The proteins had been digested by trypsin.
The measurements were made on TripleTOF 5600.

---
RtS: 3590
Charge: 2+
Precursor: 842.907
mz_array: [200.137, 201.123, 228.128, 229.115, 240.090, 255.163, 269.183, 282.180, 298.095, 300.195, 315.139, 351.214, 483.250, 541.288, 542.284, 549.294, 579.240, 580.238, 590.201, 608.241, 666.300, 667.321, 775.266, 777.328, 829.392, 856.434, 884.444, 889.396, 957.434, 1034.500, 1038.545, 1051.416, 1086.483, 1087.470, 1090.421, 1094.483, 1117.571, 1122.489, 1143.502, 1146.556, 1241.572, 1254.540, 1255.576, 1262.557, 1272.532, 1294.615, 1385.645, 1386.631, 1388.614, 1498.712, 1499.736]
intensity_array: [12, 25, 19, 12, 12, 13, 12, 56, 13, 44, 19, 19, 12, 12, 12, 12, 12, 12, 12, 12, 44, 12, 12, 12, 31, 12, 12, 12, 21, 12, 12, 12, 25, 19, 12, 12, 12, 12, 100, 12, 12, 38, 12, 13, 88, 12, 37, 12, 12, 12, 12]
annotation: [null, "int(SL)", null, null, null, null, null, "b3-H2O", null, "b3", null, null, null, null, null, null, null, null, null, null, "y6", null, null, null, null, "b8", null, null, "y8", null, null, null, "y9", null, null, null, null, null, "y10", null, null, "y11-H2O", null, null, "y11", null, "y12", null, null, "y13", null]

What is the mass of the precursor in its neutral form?
1683.799 Da, i.e. (m/z − 1.00728) × 2.

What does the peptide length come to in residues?
Residue count: 15.

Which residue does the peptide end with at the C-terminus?
K, lysine.

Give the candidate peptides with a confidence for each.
{"VSLLEGEQYGEEFGK": "high"}

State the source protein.
glutathione transferase (LOC110509522, A0A060X018), residues 33 to 47.